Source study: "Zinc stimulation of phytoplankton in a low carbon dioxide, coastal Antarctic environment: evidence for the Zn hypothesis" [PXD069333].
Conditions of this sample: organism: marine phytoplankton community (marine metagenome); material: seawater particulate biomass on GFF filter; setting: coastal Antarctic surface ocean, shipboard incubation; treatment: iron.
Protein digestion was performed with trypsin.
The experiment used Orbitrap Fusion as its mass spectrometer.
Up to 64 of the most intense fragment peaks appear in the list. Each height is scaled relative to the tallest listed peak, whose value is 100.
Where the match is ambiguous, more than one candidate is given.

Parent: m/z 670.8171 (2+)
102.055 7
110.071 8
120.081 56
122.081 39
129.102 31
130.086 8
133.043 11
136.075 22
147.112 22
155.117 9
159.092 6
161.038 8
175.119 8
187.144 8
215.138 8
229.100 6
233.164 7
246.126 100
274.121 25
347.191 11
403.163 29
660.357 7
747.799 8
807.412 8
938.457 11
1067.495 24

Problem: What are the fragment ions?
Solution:
102.055  Imm-E
120.081  Imm-F
129.102  y(1)-H2O
130.086  y(1)-NH3
133.043  a(1)
147.112  y(1)
246.126  a(2)
274.121  b(2)
347.191  y(3)
403.163  b(3)
660.357  y(6)
807.412  y(7)
938.457  y(8)
1067.495  y(9)

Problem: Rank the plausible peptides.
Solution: C[Carbamidomethyl]LEMFAEIAEK
Reliability: 99%

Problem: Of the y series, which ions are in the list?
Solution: y1, y3, y6, y7, y8 and y9.

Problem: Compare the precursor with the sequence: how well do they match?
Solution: Error +3.3 ppm vs. calculated m/z 670.8149.

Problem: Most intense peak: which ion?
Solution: m/z 246.126 is labelled a(2), which refers to the first 2 residues (CL), charge 1+, minus CO.

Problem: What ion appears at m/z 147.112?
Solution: The ion at m/z 147.112 is y(1), corresponding to the last residue (K), charge 1+.